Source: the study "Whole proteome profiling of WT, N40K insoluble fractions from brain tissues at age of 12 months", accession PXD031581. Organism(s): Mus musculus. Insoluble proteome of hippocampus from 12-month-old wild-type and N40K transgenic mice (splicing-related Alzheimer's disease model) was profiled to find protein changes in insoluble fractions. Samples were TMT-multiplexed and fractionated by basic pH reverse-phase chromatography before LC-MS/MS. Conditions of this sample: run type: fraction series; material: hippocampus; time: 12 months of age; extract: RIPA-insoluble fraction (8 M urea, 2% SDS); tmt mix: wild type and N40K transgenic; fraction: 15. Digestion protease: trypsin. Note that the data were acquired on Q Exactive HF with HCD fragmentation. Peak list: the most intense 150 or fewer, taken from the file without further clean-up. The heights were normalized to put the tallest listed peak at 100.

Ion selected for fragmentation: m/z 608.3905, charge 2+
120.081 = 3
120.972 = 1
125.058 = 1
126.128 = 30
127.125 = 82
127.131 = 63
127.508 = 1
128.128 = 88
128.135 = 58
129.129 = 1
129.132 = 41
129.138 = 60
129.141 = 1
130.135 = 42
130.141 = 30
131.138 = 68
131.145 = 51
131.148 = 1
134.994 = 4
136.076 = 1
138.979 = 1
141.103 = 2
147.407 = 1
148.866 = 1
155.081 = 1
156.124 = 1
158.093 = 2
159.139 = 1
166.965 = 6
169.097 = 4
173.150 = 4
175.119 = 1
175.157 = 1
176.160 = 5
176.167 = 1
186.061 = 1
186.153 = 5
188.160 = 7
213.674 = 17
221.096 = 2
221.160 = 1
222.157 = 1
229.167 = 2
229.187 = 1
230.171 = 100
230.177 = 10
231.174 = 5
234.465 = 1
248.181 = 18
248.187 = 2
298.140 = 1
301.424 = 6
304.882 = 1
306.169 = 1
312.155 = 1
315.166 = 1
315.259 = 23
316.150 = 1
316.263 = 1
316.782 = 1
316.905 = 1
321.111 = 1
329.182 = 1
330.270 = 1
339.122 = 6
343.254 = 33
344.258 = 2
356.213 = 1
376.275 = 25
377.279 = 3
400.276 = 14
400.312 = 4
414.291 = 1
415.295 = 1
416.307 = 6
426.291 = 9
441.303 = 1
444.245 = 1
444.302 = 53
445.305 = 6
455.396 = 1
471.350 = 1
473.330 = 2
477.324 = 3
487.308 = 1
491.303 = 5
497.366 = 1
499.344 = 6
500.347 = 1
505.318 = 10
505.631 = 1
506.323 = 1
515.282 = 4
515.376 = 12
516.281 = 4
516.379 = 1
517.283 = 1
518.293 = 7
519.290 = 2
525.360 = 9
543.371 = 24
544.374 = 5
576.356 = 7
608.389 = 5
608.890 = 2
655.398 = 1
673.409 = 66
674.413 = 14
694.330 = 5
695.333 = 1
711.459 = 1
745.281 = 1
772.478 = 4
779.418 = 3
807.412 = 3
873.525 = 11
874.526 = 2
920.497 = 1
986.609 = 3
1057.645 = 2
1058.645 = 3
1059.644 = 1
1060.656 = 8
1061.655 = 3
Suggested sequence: [TMT6plex]-LTVPAEK[TMT6plex] (prob. 0.99)
PTMs: a TMT 6/10/11-plex tag on the N-terminus and a TMT 6/10/11-plex tag on K7; Molecular formula: C50[13C]8H100N10[15N]2O15; Theoretical neutral mass: 1214.7640 Da; Error: +2.0 ppm; Matched intensity: 83%; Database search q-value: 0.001; Protein: Tektin-2 (Tekt2, Q922G7); Stretches of unproven order: none
Identified fragments: 126.128 reporter, 127.125 reporter, 127.131 reporter, 128.128 reporter, 128.135 reporter, 129.129 reporter, 129.132 reporter, 129.138 reporter, 129.141 reporter, 130.135 reporter, 130.141 reporter, 131.138 reporter, 131.145 reporter, 131.148 reporter, 141.103 int PA-CO, 169.097 int PA, 230.171 cleaved tag, 231.174 cleaved tag+i, 298.140 int PAE, 315.259 a1, 316.263 a1+i, 343.254 b1, 344.258 b1+i, 376.275 y1, 377.279 y1+i, 416.307 a2, 426.291 b2-H2O, 444.302 b2, 445.305 b2+i, 487.308 y2-H2O, 505.318 y2, 506.323 y2+i, 515.376 a3, 516.379 a3+i, 525.360 b3-H2O, 543.371 b3, 544.374 b3+i, 576.356 y3, 608.389 precursor²⁺, 608.890 precursor²⁺+i, 655.398 y4-H2O, 673.409 y4, 674.413 y4+i, 711.459 b5, 772.478 y5, 873.525 y6, 874.526 y6+i